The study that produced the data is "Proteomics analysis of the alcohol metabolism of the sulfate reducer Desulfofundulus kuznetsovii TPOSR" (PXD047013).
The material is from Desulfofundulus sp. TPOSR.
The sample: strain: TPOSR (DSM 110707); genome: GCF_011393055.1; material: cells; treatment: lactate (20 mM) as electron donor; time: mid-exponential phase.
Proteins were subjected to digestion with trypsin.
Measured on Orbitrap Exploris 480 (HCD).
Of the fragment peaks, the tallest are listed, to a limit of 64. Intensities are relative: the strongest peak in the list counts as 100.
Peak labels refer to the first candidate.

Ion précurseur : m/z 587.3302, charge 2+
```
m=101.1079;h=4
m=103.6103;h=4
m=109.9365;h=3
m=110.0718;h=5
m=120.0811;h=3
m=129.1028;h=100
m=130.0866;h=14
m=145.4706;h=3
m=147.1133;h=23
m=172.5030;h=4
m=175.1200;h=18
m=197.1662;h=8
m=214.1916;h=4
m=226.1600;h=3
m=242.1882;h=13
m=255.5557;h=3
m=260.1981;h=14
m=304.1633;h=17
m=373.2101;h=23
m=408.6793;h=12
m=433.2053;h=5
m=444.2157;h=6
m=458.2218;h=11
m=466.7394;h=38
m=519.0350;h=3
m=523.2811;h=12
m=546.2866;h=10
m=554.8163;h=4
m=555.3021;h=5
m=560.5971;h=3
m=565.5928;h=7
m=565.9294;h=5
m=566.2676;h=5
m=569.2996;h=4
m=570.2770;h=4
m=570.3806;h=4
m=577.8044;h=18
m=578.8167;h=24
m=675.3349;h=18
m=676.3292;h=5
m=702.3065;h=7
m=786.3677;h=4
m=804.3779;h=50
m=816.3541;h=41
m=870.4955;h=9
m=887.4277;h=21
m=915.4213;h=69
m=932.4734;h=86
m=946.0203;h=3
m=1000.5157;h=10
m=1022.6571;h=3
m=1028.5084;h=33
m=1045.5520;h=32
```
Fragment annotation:
* 101.1079 = a1
* 175.1200 = y1
* 214.1916 = a2
* 242.1882 = b2
* 304.1633 = y2
* 433.2053 = y3
* 458.2218 = y7-NH3++
* 466.7394 = y7++
* 523.2811 = y8++
* 546.2866 = y4
* 578.8167 = precursor-NH3++
* 675.3349 = y5
* 786.3677 = y6-H2O
* 804.3779 = y6
* 870.4955 = b7
* 932.4734 = y7
* 1045.5520 = y8
Peptide call: KIKEELEER
Confidence: very high, 99%
PTMs: none
Backbone bonds with an ion: 8 of 8
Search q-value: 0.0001
Protein: precorrin-2 dehydrogenase (SAMN02745219_03065, A0A1M6L6T5)
Neutral mass: 1172.646 Da
Stretches of unproven order: none